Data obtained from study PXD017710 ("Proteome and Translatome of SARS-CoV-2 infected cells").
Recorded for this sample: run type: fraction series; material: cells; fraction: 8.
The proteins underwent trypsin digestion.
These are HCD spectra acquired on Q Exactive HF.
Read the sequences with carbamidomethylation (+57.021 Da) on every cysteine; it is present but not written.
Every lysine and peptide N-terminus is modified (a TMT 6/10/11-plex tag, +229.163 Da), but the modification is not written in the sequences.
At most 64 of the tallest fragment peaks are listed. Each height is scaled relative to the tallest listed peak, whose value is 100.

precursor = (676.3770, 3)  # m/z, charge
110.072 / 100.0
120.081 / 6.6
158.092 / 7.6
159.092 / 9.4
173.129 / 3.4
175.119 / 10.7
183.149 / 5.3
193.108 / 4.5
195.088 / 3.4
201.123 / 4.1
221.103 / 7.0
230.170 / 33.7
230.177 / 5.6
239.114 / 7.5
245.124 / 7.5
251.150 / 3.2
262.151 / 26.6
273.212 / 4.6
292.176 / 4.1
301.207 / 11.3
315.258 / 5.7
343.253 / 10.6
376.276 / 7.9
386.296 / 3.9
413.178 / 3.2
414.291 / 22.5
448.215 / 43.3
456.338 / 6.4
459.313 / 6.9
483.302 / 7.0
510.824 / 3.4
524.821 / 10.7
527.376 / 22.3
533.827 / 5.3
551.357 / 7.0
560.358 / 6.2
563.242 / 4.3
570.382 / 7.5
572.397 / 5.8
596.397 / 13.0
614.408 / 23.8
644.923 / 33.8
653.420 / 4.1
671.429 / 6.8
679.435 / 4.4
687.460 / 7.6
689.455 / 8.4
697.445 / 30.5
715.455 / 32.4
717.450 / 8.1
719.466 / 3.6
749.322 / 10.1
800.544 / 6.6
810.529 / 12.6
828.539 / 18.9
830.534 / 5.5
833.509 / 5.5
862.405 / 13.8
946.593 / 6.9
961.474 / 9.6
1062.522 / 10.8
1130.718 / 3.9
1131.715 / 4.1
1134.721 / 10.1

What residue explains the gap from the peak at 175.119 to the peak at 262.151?
A residue mass of 87.032, that of serine (S), matches the observed gap of 87.032.

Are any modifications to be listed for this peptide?
No, none.

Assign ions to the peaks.
| m/z | ion |
|---|---|
| 175.119 | y(1) +R |
| 262.151 | y(2) +S |
| 448.215 | y(4) +GE |
| 563.242 | y(5) +D |
| 749.322 | y(6) +W |
| 862.405 | y(7) +L |
| 961.474 | y(8) +V |
| 1062.522 | y(9) +T |
| 301.207 | b(1) +A |
| 414.291 | b(2) +L |
| 527.376 | b(3) +L |
| 614.408 | b(4) +S |
| 715.455 | b(5) +T |
| 828.539 | b(6) +L |
| 483.302 | b(7)++ +H |
| 533.827 | b(8)++ +T |
| 158.092 | y(1)-NH3 |
| 245.124 | y(2)-NH3 |
| 596.397 | b(4)-H2O |
| 697.445 | b(5)-H2O |
| 810.529 | b(6)-H2O |
| 524.821 | b(8)-H2O++ |
| 273.212 | a(1) |
| 386.296 | a(2) |
| 687.460 | a(5) |
| 800.544 | a(6) |
| 173.129 | internal-LS-CO |
| 201.123 | internal-LS |
| 221.103 | internal-HT-H2O |
| 239.114 | internal-HT |
| 251.150 | internal-LH |
| 110.072 | immonium H |
| 159.092 | immonium W |
| 230.170 | tag ion |

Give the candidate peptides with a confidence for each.
1) ALLSTLHTVLWDGESR - 0.99

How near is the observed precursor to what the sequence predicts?
Calculation gives m/z 676.3756, hence an error of +2.0 ppm.

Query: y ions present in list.
y1, y2, y4, y5, y6, y7, y8 and y9.